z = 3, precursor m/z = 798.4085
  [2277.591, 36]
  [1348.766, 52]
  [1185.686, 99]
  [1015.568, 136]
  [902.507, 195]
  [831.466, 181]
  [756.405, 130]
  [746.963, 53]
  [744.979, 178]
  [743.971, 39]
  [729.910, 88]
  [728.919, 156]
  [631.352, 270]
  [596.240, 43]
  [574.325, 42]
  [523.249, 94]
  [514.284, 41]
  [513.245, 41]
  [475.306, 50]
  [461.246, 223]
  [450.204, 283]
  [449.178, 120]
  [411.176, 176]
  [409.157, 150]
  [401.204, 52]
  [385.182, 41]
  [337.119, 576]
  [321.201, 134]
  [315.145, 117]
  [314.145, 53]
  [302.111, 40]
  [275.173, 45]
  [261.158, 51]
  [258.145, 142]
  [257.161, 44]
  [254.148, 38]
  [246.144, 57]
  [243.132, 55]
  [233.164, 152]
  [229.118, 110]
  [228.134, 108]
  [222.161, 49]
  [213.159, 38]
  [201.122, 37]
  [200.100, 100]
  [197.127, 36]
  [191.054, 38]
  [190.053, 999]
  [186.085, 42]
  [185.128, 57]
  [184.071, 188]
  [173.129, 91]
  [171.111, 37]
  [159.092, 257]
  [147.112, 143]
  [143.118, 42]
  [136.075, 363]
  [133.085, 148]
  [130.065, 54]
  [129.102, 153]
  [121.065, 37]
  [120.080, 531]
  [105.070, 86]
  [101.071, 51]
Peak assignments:
  147.11 y1+
  275.17 y2+
  461.25 y3+
  574.33 y4+
  631.35 y5+
  831.47 y7+
  902.51 y8+
  1015.57 y9+
  1185.69 y11+
  1348.77 y12+
  190.05 b1+
  337.12 b2+
  450.20 b3+
  129.10 y1-H2O+
  257.16 y2-H2O+
  258.15 y2-NH3+
  143.12 internal-GI-CO
  171.11 internal-GI
  173.13 internal-SL-CO
  185.13 internal-LA
  201.12 internal-SL
  233.16 internal-FL-CO
  261.16 internal-FL
  302.11 internal-DW
  315.15 internal-WQ
  449.18 internal-FDW
  523.25 internal-FLFD
  101.07 imm. Q
  120.08 imm. F
  136.08 imm. Y
  159.09 imm. W
Call: [+42.0106]-M[+15.9949]FLFDWFYGILASLGLWQK
Confidence in the match: almost certain
Next best: none
PTMs: acetylation on the N-terminus and oxidation on M1; Calculated mass: 2392.1966 Da; Bonds covered: 13 of 18; Residues whose order the peaks leave open: F4-F7, G9-I10, S13-L14

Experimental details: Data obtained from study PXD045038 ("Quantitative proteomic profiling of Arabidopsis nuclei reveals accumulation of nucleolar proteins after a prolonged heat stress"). Taxon: Arabidopsis thaliana. The study asks how heat stress changes the nuclear proteome of Arabidopsis seedlings. Nuclei were isolated from 15-day-old Col-0 seedlings at 22 °C, after 37 °C for 4 h or 24 h, and after 24 h recovery at 22 °C, with three biological replicates each, and analysed by label-free quantification. Experimental condition: strain: Col-0; material: seedling nuclei; time: 15-day-old seedlings; medium: MS medium with 1% sucrose; extract: nuclear protein extract. The protein sample was treated with trypsin for digestion. Data were collected on Q Exactive Plus.